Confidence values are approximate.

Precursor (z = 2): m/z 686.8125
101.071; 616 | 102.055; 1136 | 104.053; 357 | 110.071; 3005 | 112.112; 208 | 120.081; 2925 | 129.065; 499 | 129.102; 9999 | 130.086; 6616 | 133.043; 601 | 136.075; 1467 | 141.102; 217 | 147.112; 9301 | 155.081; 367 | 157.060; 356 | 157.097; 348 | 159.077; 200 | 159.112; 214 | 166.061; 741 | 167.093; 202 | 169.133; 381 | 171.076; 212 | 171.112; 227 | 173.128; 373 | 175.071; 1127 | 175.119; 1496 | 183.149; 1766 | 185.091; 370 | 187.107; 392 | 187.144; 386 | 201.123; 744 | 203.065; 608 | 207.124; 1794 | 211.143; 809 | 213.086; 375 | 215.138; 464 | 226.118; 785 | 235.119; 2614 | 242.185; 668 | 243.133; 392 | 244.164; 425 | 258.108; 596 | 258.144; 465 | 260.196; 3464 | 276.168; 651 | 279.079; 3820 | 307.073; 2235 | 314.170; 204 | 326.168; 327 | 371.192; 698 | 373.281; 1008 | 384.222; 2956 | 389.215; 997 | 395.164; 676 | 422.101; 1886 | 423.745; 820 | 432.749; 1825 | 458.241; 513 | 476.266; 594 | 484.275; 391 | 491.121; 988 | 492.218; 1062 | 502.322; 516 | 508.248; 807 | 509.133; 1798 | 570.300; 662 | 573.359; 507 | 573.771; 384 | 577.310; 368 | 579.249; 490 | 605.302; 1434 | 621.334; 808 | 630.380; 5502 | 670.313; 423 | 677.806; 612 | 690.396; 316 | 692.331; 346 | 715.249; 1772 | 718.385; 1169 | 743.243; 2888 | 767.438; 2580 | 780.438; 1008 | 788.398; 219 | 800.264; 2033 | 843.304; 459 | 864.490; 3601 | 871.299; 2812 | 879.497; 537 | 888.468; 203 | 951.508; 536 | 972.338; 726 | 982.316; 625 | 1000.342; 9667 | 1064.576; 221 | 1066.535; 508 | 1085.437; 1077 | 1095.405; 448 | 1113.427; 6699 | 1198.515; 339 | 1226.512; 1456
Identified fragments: 147.112 [y1] | 260.196 [y2] | 373.281 [y3] | 502.322 [y4] | 573.359 [y5] | 630.380 [y6] | 767.438 [y7] | 384.222 [y7^2] | 864.490 [y8] | 432.749 [y8^2] | 476.266 [y9^2] | 307.073 [b2] | 422.101 [b3] | 509.133 [b4] | 743.243 [b6] | 800.264 [b7] | 871.299 [b8] | 1000.342 [b9] | 1113.427 [b10] | 1226.512 [b11] | 129.102 [y1-H2O] | 130.086 [y1-NH3] | 242.185 [y2-H2O] | 423.745 [y8-H2O^2] | 491.121 [b4-H2O] | 279.079 [a2] | 715.249 [a6] | 843.304 [a8] | 1085.437 [a10] | 1198.515 [a11] | 677.806 [precursor-H2O^2] | 101.071 [internal GA-CO] | 129.065 [internal GA] | 157.097 [internal SP-CO] | 175.071 [internal DS-CO] | 185.091 [internal SP] | 203.065 [internal DS] | 207.124 [internal PH-CO] | 215.138 [internal EL-CO] | 235.119 [internal PH] | 243.133 [internal EL] | 258.108 [internal GAE] | 314.170 [internal AEL] | 371.192 [internal GAEL] | 395.164 [internal HGAE] | 492.218 [internal PHGAE] | 605.302 [internal PHGAEL] | 102.055 [Imm-E] | 110.071 [Imm-H] | 136.075 [Imm-Y]
Top hit: C[+39.9949]YDSPHGAELLK
Reliability: moderate
Precursor neutral mass: 1371.610 Da

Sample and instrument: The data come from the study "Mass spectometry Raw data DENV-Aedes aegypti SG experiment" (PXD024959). Species listed for the study: Aedes aegypti and Dengue virus. The protein sample was treated with trypsin for digestion.